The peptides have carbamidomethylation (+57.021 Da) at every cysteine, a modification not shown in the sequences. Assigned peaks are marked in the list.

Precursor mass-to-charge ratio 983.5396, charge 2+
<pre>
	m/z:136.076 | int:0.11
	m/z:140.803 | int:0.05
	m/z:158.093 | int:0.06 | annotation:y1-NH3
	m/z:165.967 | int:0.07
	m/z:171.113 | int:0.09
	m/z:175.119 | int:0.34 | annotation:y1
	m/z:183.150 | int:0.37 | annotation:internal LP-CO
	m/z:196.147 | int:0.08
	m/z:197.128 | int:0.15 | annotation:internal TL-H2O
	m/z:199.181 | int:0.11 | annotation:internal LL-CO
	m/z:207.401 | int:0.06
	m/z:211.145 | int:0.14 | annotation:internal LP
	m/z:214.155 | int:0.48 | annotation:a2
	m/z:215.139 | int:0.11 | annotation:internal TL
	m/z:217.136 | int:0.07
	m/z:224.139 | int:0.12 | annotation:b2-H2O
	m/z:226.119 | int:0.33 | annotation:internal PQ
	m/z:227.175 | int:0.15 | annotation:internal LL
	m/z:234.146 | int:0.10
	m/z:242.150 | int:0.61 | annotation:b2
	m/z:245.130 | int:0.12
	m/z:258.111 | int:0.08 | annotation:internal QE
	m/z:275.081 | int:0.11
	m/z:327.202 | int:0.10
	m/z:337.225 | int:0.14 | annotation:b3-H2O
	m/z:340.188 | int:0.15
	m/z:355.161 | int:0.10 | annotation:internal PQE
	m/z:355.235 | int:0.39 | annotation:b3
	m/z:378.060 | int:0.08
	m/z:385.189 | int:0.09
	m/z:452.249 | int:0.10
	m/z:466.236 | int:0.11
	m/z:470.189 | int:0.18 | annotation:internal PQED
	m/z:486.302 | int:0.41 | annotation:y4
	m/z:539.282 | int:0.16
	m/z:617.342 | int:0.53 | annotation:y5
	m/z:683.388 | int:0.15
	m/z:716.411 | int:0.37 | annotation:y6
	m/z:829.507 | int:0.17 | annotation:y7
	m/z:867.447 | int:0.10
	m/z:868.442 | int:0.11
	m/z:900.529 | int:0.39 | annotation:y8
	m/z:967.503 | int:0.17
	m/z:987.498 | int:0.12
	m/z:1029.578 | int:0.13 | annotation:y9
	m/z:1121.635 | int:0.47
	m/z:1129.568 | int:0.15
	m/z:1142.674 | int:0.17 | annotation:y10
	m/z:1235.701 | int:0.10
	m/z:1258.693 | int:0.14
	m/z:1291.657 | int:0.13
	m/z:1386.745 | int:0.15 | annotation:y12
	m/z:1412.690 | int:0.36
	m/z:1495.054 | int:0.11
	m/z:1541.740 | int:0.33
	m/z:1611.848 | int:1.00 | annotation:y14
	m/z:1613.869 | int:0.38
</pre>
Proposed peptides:
1. QLLPQEDLEALVMPTLR	very high, 99%
Theoretical neutral mass: 1965.0605 Da
Error: +2.1 ppm
Share of listed intensity explained: 61%
Species: Homo sapiens
Measured neutral mass: 1965.065 Da
Residues whose order the peaks leave open: Q1-L2, P4-Q5, E6-D7, P14-L16

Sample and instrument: Sampled organism(s): Homo sapiens. The sample: material: colon mucosa biopsy (sigmoid); clinical group: healthy control; method: nanoLC C18, Q Exactive Plus, positive DDA, label-free. Fragmentation = HCD.